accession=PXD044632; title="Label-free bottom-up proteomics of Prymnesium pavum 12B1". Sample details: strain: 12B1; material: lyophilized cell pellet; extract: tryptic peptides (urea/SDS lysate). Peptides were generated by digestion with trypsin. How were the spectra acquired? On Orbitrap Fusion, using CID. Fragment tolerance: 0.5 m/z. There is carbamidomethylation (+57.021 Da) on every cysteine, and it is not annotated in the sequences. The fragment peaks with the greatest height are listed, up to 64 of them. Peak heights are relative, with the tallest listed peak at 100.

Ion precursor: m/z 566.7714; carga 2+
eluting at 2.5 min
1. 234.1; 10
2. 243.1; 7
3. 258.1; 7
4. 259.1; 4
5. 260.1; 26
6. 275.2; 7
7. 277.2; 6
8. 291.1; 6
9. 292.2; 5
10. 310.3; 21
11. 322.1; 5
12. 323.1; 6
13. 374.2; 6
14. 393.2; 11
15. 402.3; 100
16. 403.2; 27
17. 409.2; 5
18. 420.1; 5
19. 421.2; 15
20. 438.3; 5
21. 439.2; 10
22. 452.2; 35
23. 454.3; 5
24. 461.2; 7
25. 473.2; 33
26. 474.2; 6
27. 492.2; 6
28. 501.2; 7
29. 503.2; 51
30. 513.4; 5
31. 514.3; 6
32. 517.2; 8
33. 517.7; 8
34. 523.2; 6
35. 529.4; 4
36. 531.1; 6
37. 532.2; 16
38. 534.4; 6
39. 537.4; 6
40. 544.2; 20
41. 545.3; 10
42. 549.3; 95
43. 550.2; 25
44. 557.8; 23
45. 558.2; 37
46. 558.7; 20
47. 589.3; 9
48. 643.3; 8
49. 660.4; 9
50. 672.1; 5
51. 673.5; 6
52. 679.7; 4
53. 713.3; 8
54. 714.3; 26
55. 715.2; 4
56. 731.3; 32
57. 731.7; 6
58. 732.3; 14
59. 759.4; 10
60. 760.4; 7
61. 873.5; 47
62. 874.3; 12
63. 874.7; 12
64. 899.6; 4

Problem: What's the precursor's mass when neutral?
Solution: With 1.00728 as the proton mass, (m/z − 1.00728) × 2 = 1131.528 Da.

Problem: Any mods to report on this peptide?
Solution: None to report.

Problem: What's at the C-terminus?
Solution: K, lysine.

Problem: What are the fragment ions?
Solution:
234.1 → y2
402.3 → y4
473.2 → y5
544.2 → y6
759.4 → y8
873.5 → y9
517.7 → y10++
260.1 → b2
374.2 → b3
461.2 → b4
589.3 → b5
660.4 → b6
731.3 → b7
643.3 → b6-NH3
713.3 → b7-H2O
714.3 → b7-NH3
558.2 → parent-H2O++
403.2 → y4 isotope
474.2 → y5 isotope
715.2 → b7-NH3 isotope
874.3 → y9 isotope

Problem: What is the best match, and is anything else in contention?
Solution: VCNSQAAPASK (99%)

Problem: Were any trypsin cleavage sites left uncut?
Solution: Count: 0.

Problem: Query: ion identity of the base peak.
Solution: It is y4 at m/z 402.3: the last 4 residues (PASK), charge 1+.